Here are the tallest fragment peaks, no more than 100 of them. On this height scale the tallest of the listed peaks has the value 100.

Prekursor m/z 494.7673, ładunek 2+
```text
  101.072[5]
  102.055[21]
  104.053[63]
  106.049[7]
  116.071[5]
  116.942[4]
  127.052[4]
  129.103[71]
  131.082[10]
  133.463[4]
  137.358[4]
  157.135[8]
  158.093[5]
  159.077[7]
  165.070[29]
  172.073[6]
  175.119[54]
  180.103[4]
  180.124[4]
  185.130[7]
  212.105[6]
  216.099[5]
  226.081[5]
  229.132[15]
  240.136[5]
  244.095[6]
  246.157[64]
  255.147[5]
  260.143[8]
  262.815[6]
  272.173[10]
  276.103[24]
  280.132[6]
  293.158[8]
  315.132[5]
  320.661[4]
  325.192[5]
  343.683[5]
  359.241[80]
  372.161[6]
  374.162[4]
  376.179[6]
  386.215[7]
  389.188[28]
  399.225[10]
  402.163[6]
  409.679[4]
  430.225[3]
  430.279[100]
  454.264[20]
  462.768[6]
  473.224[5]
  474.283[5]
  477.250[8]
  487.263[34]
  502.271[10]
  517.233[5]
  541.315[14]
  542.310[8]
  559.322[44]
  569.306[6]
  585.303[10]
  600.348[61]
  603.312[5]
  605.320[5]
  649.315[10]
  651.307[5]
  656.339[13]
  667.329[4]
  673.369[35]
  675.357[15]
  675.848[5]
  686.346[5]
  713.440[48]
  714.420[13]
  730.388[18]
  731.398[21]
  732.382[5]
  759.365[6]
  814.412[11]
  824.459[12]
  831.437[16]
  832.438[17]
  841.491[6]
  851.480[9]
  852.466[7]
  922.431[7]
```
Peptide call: M(+15.99)QLITNPR (99%)
Mods: oxidation on M1 | Molecular formula: C41H73N13O13S | Calculated monoisotopic mass: 987.5172 Da | Bond coverage: 7 of 7 | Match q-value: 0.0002 | Source protein: Precorrin-8X methylmutase /cobalt-precorrin 8 methylmutase (SAMN02745219_00947, A0A1M6DKG9) | Protein positions: 1-8
Fragment matches:
101.072: imm(Q)
104.053: imm(M)
158.093: y(1)-NH3
175.119: y(1)
212.105: b(2)-CH4SO
255.147: y(2)-NH3
272.173: y(2)
276.103: b(2)
372.161: b(3)-NH3
386.215: y(3)
389.188: b(3)
462.768: p-CH4SO^2
487.263: y(4)
502.271: b(4)
585.303: b(5)-H2O
600.348: y(5)
603.312: b(5)
713.440: y(6)
814.412: b(7)
824.459: y(7)-NH3
841.491: y(7)
Probably mixed in: MKELM(+15.99)TGNEAIAR/3 at m/z 493.92, with y(2) 246.157, b(2) 260.143, y(3) 359.241, y(4) 430.279, y(5) 559.322, y(6) 673.369, y(7) 730.388, y(8) 831.437

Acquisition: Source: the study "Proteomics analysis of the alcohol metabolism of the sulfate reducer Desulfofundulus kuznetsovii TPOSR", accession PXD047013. In terms of species, the sample is from Desulfofundulus sp. TPOSR. Sample conditions: strain: TPOSR (DSM 110707); genome: GCF_011393055.1; material: cells; treatment: lactate (20 mM) as electron donor; time: mid-exponential phase. Digestion enzyme: trypsin. For these measurements the instrument was Orbitrap Exploris 480 and fragmentation was done by HCD.